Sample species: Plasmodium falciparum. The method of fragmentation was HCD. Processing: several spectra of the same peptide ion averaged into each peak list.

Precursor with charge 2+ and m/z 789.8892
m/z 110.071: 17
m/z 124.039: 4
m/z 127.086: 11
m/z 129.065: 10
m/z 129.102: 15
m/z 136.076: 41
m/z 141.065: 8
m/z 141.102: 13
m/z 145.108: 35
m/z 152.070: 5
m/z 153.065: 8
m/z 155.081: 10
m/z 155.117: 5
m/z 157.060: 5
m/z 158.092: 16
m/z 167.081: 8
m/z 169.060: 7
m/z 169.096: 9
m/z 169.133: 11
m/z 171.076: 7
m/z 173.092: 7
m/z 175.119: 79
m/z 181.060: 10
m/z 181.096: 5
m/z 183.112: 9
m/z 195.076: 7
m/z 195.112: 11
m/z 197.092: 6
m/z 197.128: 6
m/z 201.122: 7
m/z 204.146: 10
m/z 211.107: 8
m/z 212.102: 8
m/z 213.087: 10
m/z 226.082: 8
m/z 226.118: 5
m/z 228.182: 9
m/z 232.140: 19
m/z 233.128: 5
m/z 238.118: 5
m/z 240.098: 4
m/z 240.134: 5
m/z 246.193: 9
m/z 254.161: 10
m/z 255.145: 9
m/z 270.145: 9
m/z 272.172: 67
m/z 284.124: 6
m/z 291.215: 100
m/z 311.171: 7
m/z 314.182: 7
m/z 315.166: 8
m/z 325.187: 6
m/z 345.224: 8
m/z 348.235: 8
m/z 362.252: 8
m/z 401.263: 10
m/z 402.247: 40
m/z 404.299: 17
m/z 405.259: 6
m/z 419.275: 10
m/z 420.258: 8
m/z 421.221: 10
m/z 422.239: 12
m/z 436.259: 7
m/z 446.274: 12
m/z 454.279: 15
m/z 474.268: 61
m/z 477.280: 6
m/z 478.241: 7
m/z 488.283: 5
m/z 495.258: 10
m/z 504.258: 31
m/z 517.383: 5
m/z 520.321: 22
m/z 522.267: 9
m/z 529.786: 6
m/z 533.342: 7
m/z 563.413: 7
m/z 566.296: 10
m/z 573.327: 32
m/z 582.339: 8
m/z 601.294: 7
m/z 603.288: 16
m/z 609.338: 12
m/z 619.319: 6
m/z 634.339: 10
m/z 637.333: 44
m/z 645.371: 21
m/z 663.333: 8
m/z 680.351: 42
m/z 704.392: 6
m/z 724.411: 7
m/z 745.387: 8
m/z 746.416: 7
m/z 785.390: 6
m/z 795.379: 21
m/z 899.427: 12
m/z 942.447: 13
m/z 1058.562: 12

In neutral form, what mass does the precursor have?
M = (m/z − 1.00728) × 2 = 1577.764 Da.

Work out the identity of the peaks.
291.215 (y1 +K[iTRAQ4plex]); 419.275 (y2 +Q); 520.321 (y3 +T); 680.351 (y4 +C[Carbamidomethyl]); 795.379 (y5 +D); 942.447 (y6 +F); 232.140 (b1 +[iTRAQ4plex]-S); 345.224 (b2 +I); 474.268 (b3 +E); 637.333 (b4 +Y); 899.427 (b6 +FD); 401.263 (y2-18); 402.247 (y2-17); 619.319 (b4-18); 204.146 (a1); 446.274 (a3); 609.338 (a4); 136.076 (immonium Y); 145.108 (tag ion)

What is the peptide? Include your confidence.
[iTRAQ4plex]-SIEYFDC[Carbamidomethyl]TQK[iTRAQ4plex]
Certainty: 99%
Other possibilities: none found

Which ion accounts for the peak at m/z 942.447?
The m/z 942.447 peak is y6, meaning the last 6 residues (FDCTQK), charge 1+.

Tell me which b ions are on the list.
b1, b2, b3, b4 and b6.